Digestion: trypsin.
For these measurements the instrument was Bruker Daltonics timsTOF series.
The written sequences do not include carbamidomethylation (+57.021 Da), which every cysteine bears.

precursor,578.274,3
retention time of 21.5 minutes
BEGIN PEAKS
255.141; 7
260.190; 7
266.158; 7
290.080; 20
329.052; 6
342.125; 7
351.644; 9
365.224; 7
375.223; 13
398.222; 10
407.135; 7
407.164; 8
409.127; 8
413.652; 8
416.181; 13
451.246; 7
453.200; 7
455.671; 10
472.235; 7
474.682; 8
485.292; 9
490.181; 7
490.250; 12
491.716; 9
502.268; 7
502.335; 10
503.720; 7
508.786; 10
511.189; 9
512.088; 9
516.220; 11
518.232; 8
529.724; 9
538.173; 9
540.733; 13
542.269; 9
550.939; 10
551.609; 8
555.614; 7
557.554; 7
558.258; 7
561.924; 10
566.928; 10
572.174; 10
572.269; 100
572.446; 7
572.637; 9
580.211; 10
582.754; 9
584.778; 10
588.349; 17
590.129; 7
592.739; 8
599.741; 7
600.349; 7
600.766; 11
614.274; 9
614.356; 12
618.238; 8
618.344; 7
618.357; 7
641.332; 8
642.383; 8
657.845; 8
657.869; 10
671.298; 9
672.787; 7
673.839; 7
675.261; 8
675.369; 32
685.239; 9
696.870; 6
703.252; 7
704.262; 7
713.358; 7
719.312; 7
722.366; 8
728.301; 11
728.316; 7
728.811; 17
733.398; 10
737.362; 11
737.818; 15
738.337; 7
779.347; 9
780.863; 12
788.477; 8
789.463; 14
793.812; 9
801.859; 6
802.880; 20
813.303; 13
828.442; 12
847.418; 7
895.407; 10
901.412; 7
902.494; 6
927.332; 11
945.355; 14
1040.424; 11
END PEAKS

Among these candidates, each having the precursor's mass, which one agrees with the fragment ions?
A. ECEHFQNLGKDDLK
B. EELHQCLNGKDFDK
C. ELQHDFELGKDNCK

A
Compare the matched b and y ions: 11 for A, 0 for B and 0 for C.

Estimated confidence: 99%
Assigned peaks:
290.080 → b2
375.223 → y3
416.181 → int GKDD
472.235 → y4-H2O
490.250 → y4
529.724 → b8++
538.173 → b4-H2O
572.269 → parent-H2O+++
618.344 → y5
657.845 → y11++
675.261 → a5
675.369 → y6
685.239 → b5-H2O
703.252 → b5
713.358 → y12-H2O++
722.366 → y12++
728.301 → b12-H2O++
813.303 → b6-H2O
902.494 → y8
927.332 → b7-H2O
945.355 → b7
1040.424 → b8-H2O